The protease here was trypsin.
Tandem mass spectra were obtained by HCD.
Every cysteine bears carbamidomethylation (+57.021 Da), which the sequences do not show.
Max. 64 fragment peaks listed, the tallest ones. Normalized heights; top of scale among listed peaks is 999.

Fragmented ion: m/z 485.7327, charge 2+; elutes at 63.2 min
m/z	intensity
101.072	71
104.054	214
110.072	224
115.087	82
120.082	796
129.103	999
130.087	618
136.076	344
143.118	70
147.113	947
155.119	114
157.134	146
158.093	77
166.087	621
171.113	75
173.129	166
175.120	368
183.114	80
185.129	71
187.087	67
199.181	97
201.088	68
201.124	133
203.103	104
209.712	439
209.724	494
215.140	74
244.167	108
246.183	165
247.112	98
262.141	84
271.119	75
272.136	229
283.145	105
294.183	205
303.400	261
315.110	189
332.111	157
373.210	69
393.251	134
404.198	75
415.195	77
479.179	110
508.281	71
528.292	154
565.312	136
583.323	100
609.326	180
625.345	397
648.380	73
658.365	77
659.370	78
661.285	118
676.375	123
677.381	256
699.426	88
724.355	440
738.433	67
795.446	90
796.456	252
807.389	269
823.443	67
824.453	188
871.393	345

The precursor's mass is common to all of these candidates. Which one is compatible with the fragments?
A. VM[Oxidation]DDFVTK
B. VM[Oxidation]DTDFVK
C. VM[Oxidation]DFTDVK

Choose B, VM[Oxidation]DTDFVK.

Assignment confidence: 99%
Identified fragments:
m/z 147.113: y1+
m/z 246.183: y2+
m/z 393.251: y3+
m/z 508.281: y4+
m/z 609.326: y5+
m/z 724.355: y6+
m/z 871.393: y7+
m/z 247.112: b2+
m/z 129.103: y1-H2O+
m/z 130.087: y1-NH3+
m/z 807.389: y7-CH4SO+
m/z 183.114: b2-CH4SO+
m/z 661.285: b6-CH4SO+
m/z 332.111: internal-DTD
m/z 479.179: internal-DTDF
m/z 104.054: Imm-M
m/z 120.082: Imm-F